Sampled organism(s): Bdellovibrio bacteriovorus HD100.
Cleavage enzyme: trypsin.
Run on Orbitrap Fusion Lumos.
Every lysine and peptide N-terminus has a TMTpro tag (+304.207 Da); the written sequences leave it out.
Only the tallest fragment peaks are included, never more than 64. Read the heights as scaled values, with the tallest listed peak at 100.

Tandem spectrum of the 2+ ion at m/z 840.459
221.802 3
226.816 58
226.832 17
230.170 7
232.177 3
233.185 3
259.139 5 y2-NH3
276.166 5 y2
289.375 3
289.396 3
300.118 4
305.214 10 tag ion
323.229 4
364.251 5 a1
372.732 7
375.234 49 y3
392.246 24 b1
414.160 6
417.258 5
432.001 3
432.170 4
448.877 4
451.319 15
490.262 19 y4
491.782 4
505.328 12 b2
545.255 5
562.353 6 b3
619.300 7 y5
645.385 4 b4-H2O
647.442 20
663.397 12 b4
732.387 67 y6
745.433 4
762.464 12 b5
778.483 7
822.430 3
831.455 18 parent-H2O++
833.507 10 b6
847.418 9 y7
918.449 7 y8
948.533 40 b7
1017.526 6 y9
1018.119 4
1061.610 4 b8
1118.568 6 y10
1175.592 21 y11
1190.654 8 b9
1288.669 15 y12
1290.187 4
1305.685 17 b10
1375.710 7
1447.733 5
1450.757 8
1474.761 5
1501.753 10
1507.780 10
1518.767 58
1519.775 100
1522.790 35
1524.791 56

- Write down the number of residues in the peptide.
  Length: 13 residues.

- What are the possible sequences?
  1. SLGTVADIEDVTR [0.99]

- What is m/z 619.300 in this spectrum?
  The identity of the m/z 619.300 peak is y5: the last 5 residues (EDVTR), charge 1+.

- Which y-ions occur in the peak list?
  y2, y3, y4, y5, y6, y7, y8, y9, y10, y11 and y12.

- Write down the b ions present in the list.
  b1, b2, b3, b4, b5, b6, b7, b8, b9 and b10.

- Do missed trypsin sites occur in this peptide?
  No missed cleavages.